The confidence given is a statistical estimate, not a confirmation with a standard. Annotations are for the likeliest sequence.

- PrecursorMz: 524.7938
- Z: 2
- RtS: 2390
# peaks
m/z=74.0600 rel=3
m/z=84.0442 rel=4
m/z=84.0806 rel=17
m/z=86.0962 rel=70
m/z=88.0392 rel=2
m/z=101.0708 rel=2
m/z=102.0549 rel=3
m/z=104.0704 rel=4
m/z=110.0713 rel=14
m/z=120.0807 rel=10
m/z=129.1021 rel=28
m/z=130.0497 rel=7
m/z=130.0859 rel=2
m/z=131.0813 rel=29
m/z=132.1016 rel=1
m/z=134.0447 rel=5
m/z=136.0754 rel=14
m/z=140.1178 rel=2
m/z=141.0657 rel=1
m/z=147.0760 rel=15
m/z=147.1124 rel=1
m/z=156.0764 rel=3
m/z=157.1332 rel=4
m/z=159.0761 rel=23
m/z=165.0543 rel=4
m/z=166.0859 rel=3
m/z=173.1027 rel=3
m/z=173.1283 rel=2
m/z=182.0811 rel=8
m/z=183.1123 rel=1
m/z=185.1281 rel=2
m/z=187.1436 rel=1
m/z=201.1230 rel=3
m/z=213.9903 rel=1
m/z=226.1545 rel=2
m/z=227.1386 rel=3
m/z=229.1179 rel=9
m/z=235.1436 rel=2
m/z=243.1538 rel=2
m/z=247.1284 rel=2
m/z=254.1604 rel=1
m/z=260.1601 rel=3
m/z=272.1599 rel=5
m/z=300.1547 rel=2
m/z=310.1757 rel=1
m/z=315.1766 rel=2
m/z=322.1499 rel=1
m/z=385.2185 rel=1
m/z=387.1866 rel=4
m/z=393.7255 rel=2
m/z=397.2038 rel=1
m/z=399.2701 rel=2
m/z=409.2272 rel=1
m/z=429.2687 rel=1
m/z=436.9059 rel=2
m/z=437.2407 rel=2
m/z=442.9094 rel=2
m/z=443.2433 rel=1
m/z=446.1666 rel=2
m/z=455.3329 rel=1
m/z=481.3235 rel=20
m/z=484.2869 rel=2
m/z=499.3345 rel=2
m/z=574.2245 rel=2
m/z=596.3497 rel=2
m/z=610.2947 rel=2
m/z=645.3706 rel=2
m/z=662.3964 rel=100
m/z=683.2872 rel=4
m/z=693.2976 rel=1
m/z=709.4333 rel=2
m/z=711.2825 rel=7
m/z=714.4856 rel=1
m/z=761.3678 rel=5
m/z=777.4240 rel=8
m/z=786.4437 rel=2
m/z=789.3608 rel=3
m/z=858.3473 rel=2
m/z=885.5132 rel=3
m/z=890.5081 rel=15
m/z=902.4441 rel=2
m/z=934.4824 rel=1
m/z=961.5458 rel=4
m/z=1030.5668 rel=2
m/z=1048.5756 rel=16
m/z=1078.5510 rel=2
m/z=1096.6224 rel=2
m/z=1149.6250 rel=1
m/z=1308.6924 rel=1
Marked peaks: {"y(1) +Y": 182.08, "y(2) +K": 310.18, "y(5) +PRV": 662.40, "y(6) +D": 777.42, "y(7) +I": 890.51, "y(8) +A": 961.55, "b(2) +SA": 159.08, "b(3) +I": 272.16, "b(4) +D": 387.19, "y(5)-NH3": 645.37, "y(7)-NH3^2": 437.24, "b(2)-H2O": 141.07, "a(2)": 131.08, "precursor": 1048.58, "internal AI-CO": 157.13, "internal AI": 185.13, "internal ID-CO": 201.12, "internal ID": 229.12, "internal PR": 254.16, "internal AID": 300.15, "internal PRVK": 481.32, "imm K-NH3": 84.08, "imm L/I": 86.10, "imm D": 88.04, "imm Y": 136.08}
Peptide candidates:
  SAIDPRVKY (99%)
Mods: none | Molecular formula: C47H77N13O14 | Calculated monoisotopic mass: 1047.5713 Da | Precursor mass error: +1.7 ppm | Explained intensity: 64% | Bond coverage: 6 of 8 | Source protein: Terminal uridylyltransferase 7 (TUT7, Q5VYS8) | Taxon: Homo sapiens | Neutral mass: 1047.573 Da | Order taken from the database: P5-V7

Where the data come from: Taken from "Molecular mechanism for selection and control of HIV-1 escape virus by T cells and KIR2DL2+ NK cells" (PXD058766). The study covers Homo sapiens and Human immunodeficiency virus 1. Prep note: protease digestion skipped. Analysis was carried out on Q Exactive HF.